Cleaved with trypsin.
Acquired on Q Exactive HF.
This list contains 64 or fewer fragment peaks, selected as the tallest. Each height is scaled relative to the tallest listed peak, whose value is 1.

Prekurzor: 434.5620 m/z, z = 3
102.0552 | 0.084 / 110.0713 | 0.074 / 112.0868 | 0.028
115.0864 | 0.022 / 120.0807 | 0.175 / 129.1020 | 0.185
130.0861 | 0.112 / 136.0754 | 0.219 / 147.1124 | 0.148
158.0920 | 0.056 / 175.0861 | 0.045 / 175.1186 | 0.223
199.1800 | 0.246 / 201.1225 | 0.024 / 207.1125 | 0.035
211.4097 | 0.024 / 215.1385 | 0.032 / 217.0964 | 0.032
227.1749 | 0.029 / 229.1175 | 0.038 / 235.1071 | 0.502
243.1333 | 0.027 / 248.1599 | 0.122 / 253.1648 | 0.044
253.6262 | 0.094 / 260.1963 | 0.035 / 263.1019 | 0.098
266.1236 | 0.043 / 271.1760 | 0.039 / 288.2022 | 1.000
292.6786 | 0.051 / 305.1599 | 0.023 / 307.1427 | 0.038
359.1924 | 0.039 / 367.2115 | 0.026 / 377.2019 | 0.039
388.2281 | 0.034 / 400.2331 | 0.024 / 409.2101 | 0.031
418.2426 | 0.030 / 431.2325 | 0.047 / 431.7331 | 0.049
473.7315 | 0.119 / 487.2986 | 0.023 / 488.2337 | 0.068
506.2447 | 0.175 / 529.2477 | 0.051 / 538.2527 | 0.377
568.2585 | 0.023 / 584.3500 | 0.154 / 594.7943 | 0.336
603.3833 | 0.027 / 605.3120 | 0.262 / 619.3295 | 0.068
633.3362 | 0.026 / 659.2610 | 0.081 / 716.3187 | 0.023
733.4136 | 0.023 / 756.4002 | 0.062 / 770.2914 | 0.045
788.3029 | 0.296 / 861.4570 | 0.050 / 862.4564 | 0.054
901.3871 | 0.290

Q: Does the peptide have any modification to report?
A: No, none.

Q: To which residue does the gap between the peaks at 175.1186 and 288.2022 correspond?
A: The step is 113.0836; leucine or isoleucine (L/I) has residue mass 113.0841 and matches it.

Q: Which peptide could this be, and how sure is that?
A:
  IIEEREEDLR: 99%

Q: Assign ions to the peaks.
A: {"E immonium": 102.0552, "R-NH3 immonium": 112.0868, "y1-NH3": 158.0920, "y1": 175.1186, "a2": 199.1800, "b2": 227.1749, "y2-NH3": 271.1760, "y2": 288.2022, "y6²⁺": 409.2101, "y7²⁺": 473.7315, "y8-H2O²⁺": 529.2477, "y8²⁺": 538.2527, "y9²⁺": 594.7943}
Likely co-fragmented peptide: IGDPVVNR, charge 2, m/z 435.25; its peaks: y3 388.2281, y4 487.2986, y5 584.3500, y7 756.4002